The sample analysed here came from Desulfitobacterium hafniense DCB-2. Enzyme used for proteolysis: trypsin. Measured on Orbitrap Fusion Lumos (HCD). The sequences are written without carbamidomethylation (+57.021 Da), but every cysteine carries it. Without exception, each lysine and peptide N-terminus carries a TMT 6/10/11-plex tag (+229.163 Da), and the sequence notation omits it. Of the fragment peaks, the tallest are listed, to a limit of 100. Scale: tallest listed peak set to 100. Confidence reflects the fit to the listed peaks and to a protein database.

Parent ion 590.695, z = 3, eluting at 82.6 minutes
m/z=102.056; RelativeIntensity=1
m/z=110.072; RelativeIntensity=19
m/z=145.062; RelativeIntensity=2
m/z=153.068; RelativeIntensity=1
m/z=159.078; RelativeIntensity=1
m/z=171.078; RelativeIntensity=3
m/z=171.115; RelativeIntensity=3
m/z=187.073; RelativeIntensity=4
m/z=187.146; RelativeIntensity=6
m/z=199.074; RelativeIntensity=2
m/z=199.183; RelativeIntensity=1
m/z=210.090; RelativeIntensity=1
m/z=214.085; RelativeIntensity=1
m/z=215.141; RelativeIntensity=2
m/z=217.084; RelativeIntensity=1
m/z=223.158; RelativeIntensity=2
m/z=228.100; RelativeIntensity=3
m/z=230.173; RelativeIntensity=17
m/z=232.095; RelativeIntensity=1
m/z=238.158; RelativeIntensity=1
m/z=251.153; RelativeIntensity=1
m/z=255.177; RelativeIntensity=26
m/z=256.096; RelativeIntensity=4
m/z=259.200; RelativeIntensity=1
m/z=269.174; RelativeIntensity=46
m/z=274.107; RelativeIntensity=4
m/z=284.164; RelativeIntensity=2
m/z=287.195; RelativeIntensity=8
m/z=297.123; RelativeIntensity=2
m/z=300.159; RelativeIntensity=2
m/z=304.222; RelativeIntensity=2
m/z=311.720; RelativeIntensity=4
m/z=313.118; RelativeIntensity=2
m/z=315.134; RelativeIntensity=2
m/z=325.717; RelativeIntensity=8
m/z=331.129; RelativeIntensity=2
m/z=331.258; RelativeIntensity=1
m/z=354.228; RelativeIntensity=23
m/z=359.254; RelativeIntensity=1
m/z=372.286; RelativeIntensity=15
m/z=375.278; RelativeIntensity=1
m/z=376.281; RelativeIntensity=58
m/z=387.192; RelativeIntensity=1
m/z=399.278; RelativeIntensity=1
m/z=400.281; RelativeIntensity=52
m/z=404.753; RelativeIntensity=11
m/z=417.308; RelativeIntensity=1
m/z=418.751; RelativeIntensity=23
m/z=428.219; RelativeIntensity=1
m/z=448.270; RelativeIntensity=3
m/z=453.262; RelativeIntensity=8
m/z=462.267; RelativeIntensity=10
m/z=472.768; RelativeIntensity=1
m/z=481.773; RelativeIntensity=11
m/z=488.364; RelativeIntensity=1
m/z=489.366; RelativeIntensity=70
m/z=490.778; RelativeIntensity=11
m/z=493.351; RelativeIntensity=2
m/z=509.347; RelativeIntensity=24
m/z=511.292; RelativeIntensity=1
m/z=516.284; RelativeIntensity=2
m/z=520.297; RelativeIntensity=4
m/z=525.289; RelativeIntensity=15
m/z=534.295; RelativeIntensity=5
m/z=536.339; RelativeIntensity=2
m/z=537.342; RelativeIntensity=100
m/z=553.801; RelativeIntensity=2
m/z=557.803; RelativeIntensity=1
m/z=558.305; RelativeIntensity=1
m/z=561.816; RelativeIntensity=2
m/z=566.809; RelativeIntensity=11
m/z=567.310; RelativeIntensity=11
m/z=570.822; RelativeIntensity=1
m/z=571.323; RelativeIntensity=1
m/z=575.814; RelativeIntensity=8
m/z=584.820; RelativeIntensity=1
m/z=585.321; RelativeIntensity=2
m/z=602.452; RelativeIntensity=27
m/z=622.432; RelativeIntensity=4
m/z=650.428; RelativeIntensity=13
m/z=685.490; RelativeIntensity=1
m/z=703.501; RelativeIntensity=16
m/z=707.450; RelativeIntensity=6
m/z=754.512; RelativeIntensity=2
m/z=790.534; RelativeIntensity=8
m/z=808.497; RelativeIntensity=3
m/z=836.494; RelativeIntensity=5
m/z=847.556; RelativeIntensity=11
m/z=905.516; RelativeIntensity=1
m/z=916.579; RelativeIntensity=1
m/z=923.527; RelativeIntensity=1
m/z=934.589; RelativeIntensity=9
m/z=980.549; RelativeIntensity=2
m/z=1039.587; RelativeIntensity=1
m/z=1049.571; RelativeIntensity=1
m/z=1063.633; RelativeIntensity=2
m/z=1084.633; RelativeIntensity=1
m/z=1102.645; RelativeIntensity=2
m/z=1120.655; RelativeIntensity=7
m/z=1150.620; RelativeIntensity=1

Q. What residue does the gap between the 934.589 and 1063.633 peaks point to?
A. The spacing of 129.044 matches glutamate (E), whose residue mass is 129.043.

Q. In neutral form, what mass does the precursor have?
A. Result 1769.063 Da; calc: (m/z − 1.00728) × 3.

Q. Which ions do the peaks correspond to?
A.
102.056,imm E
110.072,imm H
145.062,int(SG)
159.078,int(GE-28)
171.115,int(IG)
187.073,int(GE)
187.146,int(TL-28)
199.074,int(ES-18)
214.085,int(SGS-18)
215.141,int(TL)
217.084,int(ES)
223.158,int(LH-28)
230.173,tag ion
232.095,int(SGS)
251.153,int(LH)
256.096,int(GES-18)
259.200,a1
269.174,b3(2+)
274.107,int(GES)
287.195,b1
300.159,int(IGE)
325.717,b4(2+)
331.129,int(GESG)
354.228,b5(2+)
359.254,y1-17
372.286,a2
376.281,y1
387.192,int(IGES)
400.281,b2
418.751,b6(2+)
453.262,b7-18(2+)
462.267,b7(2+)
481.773,b8-18(2+)
489.366,y2
490.778,b8(2+)
509.347,a3
525.289,b9-18(2+)
534.295,b9(2+)
537.342,b3
575.814,b10-18(2+)
584.820,b10(2+)
585.321,b10(2+)+i
602.452,y3
622.432,a4
650.428,b4
685.490,y4-18
703.501,y4
707.450,b5
790.534,y5
808.497,a6
836.494,b6
847.556,y6
905.516,b7-18
916.579,y7-18
923.527,b7
934.589,y7
980.549,b8
1049.571,b9-18
1063.633,y8
1102.645,y9-18
1120.655,y9
1150.620,b10-18

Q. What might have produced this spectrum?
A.
1) GLHIGESGSTLLK (near certain)

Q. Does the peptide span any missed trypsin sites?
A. There are none.

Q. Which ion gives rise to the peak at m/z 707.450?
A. That peak, m/z 707.450, is b5: the first 5 residues (GLHIG), charge 1+.

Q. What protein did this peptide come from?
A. Fatty acid biosynthesis transcriptional regulator (Dhaf_3822, B8FRS8), residues 80 to 92.